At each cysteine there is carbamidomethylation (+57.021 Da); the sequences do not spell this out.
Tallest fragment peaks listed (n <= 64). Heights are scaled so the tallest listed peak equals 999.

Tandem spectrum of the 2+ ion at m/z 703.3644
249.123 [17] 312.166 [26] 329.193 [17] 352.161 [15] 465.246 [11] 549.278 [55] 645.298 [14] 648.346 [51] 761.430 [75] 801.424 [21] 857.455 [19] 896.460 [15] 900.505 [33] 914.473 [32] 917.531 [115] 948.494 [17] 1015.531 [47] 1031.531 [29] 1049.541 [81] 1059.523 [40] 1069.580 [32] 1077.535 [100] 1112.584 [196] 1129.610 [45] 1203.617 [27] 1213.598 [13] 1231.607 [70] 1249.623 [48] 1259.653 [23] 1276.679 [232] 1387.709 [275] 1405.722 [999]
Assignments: y3 at 329.19 | y5 at 549.28 | y6 at 648.35 | y7 at 761.43 | y8 at 917.53 | y10 at 1129.61 | y11 at 1276.68 | b5 at 645.30 | b7 at 857.46 | b8 at 914.47 | b9 at 1077.54 | b11 at 1231.61 | y3-NH3 at 312.17 | y8-NH3 at 900.51 | y9-NH3 at 1015.53 | y10-NH3 at 1112.58 | y11-NH3 at 1259.65 | b8-H2O at 896.46 | b9-H2O at 1059.52 | b11-H2O at 1213.60 | a2 at 249.12 | a9 at 1049.54 | a11 at 1203.62 | precursor at 1405.72
Leading candidate: EFPDRLVGYPGR (near certain)
Mods: none
Formula: C64H96N18O18
Calculated mass: 1404.7150 Da
Mass error: -0.5 ppm
Share of listed intensity explained: 84%
Bonds covered: 9 of 11
From protein: Exostosin-2 (EXT2, Q93063)
Measured neutral mass: 1404.714 Da

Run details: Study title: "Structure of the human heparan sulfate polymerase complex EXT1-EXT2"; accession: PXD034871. Taxonomy: Homo sapiens. Experimental condition: strain: FreeStyle 293-F; material: purified recombinant protein complex (EXT1-EXT2); genotype: co-expression of N-terminally truncated EXT1 and EXT2 (His-tagged, secreted); extract: in-gel trypsin digest. Enzyme: trypsin. Instrument used: Q Exactive.